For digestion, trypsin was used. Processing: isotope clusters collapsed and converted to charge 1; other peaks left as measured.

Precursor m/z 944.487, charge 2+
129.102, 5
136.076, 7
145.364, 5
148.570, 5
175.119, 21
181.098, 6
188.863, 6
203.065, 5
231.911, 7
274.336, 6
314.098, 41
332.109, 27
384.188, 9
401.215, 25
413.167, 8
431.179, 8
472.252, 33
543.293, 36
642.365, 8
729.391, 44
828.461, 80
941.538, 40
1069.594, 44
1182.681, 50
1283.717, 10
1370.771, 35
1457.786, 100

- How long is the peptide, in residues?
  18 residues long.

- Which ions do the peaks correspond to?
  m/z 175.119: y1
m/z 401.215: y3
m/z 472.252: y4
m/z 543.293: y5
m/z 642.365: y6
m/z 729.391: y7
m/z 828.461: y8
m/z 941.538: y9
m/z 1069.594: y10
m/z 1182.681: y11
m/z 1283.717: y12
m/z 1370.771: y13
m/z 1457.786: y14
m/z 332.109: b3
m/z 431.179: b4
m/z 384.188: y3-NH3
m/z 314.098: b3-H2O
m/z 413.167: b4-H2O
m/z 203.065: a2

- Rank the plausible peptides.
  1. DDTVSSTLQIVSVAAPER | 0.99

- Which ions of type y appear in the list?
  y1, y3, y4, y5, y6, y7, y8, y9, y10, y11, y12, y13 and y14.